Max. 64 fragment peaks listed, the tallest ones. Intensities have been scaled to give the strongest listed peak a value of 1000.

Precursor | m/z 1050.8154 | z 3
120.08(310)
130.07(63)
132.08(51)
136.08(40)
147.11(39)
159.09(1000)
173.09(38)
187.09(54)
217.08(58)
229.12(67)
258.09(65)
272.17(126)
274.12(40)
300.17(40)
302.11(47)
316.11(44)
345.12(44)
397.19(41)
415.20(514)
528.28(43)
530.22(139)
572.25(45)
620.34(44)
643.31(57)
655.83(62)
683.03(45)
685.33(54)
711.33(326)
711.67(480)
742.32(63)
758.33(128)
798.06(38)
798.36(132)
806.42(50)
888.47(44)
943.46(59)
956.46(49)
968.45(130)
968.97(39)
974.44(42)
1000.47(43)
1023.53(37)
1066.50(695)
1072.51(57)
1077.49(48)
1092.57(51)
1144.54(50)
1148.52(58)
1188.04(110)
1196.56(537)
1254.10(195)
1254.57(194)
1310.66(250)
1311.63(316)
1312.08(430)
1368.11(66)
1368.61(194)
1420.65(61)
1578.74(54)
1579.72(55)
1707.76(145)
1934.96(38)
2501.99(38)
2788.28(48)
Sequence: LDWLDDPC[+57.0215]SLN[+0.9840]IESANYAEHWC[+57.0215]SLLK
Probability correct: 0.95
Lower-ranked matches: nothing close
Elemental formula: C139H204N34O46S2; Theoretical neutral mass: 3149.4110 Da; Intensity explained: 48%; Backbone bonds with an ion: 15 of 25; Protein match: Mucin-2 (MUC2, Q02817); Measured neutral mass: 3149.424 Da
Marked peaks:
120.08(310) <unassigned>
130.07(63) <unassigned>
132.08(51) <unassigned>
136.08(40) <Y immonium>
147.11(39) <y1+>
159.09(1000) <W immonium>
173.09(38) <unassigned>
187.09(54) <unassigned>
217.08(58) <internal ES>
229.12(67) <b2+>
258.09(65) <internal PC[+57.0215]>
272.17(126) <internal WL-CO>
274.12(40) <internal DW-CO>
300.17(40) <internal WL>
302.11(47) <internal DW>
316.11(44) <unassigned>
345.12(44) <internal PC[+57.0215]S>
397.19(41) <b3-H2O+>
415.20(514) <b3+>
528.28(43) <b4+>
530.22(139) <internal DWLD>
572.25(45) <unassigned>
620.34(44) <y5+>
643.31(57) <b5+>
655.83(62) <unassigned>
683.03(45) <unassigned>
685.33(54) <unassigned>
711.33(326) <unassigned>
711.67(480) <unassigned>
742.32(63) <unassigned>
758.33(128) <b6+>
798.06(38) <unassigned>
798.36(132) <unassigned>
806.42(50) <y6+>
888.47(44) <unassigned>
943.46(59) <y7+>
956.46(49) <unassigned>
968.45(130) <y16++>
968.97(39) <unassigned>
974.44(42) <unassigned>
1000.47(43) <unassigned>
1023.53(37) <unassigned>
1066.50(695) <unassigned>
1072.51(57) <y8+>
1077.49(48) <unassigned>
1092.57(51) <unassigned>
1144.54(50) <unassigned>
1148.52(58) <y19++>
1188.04(110) <y20-H2O++>
1196.56(537) <unassigned>
1254.10(195) <unassigned>
1254.57(194) <y21++>
1310.66(250) <unassigned>
1311.63(316) <unassigned>
1312.08(430) <y22++>
1368.11(66) <unassigned>
1368.61(194) <y23++>
1420.65(61) <y11+>
1578.74(54) <y13+>
1579.72(55) <unassigned>
1707.76(145) <y14+>
1934.96(38) <unassigned>
2501.99(38) <unassigned>
2788.28(48) <unassigned>

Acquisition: This one is from Homo sapiens. Experimental condition: fraction: 02. Proteins were digested with trypsin. The data were collected using HCD fragmentation.